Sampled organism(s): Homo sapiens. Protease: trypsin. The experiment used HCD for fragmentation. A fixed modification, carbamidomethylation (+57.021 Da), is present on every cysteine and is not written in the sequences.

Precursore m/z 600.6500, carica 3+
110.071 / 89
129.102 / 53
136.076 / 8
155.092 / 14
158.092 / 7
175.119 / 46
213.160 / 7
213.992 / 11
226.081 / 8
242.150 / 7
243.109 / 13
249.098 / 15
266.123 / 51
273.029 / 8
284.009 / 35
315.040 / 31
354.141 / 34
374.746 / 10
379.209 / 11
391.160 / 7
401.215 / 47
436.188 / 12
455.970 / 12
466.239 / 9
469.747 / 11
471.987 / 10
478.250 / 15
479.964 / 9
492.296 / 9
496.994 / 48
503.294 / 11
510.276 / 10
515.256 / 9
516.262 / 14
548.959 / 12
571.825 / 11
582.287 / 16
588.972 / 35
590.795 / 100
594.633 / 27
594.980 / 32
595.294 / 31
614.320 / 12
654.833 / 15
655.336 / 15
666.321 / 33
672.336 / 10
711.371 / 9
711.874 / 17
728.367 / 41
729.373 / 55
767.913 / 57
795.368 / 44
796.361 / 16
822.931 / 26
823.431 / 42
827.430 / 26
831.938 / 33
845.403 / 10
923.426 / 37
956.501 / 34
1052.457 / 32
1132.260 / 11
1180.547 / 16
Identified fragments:
y1 +R: 175.119
y3 +QY: 466.239
y4 +E: 595.294
y5 +A: 666.321
y6 +E: 795.368
y7 +Q: 923.426
y8 +E: 1052.457
y9 +K: 1180.547
y9^2: 590.795
y10^2 +K: 654.833
y11^2 +L: 711.371
y12^2 +L: 767.913
y13^2 +Q: 831.938
b2 +HQ: 266.123
b3 +L: 379.209
b4 +L: 492.296
b6^2 +KK: 374.746
b8^2 +EQ: 503.294
y1-NH3: 158.092
y13-H2O^2: 822.931
y13-NH3^2: 823.431
b2-NH3: 249.098
precursor-NH3^3: 594.980
QL internal: 242.150
immonium H: 110.071
immonium Y: 136.076
y10^2 iso1: 655.336
Likeliest peptide: HQLLKKEQEAEQYR 99%
Molecular formula: C78H126N24O25 | Calculated monoisotopic mass: 1798.9326 Da | Cleavages seen: 12 of 13 | Observed mass: 1798.928 Da | Stretches of unproven order: Q12-Y13